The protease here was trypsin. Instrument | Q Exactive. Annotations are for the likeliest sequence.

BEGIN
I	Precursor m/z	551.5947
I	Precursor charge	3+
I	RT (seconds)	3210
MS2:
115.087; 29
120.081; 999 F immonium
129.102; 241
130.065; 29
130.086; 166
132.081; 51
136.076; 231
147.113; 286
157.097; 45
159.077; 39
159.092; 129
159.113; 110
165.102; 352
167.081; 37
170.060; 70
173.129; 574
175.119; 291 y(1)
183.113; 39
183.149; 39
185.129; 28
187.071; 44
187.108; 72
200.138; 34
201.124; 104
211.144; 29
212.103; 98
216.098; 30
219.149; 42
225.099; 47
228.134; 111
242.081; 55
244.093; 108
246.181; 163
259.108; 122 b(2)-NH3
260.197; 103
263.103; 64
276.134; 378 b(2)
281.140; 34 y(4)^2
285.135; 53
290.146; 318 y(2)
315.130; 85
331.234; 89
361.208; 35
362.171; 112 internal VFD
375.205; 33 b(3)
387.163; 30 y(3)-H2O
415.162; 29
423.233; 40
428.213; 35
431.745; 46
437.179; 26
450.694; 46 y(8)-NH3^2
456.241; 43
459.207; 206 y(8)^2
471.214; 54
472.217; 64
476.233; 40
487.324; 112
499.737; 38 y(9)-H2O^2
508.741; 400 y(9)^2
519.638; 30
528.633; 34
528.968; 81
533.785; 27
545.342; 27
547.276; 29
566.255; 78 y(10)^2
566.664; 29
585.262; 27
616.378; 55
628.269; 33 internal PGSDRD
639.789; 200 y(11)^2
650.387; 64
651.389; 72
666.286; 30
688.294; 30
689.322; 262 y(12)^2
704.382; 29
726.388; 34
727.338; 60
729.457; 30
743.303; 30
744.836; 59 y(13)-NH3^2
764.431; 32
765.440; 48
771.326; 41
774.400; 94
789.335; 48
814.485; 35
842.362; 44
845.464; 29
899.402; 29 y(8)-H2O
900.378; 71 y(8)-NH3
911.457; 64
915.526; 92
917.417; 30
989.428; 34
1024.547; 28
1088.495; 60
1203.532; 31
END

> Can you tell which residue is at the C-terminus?
That is arginine (R).

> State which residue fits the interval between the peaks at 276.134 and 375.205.
The observed gap, 99.071, agrees with the residue mass of valine (V), 99.068.

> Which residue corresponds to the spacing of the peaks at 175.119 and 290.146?
Measured gap 115.027 versus residue mass 115.027: a match to aspartate (D).

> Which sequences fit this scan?
FQVFDVPGSDRDDR [99%]
Looks chimeric with: WFHSETPNYGVALK (3+, m/z 550.28): y(1) at 147.11, y(2) at 260.20, y(3) at 331.23, b(3) at 471.21, y(5) at 487.32, y(6) at 650.39, y(7) at 764.43